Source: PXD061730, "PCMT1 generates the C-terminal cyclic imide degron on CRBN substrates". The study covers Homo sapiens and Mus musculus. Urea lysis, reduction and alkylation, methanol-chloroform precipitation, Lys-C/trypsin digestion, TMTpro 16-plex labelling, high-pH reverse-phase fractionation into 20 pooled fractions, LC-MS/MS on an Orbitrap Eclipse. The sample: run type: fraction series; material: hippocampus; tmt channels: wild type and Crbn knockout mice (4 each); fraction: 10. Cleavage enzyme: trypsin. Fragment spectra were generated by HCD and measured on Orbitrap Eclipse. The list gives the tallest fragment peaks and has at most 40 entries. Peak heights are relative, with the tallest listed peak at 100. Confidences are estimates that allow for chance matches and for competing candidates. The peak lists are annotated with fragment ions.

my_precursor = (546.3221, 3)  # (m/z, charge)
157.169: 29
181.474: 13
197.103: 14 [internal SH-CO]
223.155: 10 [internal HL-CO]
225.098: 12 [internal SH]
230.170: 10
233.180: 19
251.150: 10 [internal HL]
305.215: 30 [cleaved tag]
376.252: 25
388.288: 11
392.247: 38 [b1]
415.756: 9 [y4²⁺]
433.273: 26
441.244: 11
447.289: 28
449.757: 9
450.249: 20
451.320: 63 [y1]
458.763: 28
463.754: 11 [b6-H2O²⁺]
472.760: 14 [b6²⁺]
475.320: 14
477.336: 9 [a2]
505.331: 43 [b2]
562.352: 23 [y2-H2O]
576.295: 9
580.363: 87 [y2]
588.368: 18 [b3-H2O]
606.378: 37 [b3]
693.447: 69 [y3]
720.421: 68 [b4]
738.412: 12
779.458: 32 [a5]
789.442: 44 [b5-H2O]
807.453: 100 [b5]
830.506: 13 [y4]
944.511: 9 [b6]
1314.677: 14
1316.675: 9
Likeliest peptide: (tmtpro)-SLTNSHLEK(tmtpro)
Estimated confidence: very strong
Lower-ranked matches: nothing close
Formula: C59[13C]14H123N15[15N]4O22; Calculated mass: 1635.9441 Da; Mass error: +0.2 ppm; Intensity explained: 73%; Cleavages seen: 8 of 8; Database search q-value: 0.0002; Order not fixed by the main ion series: none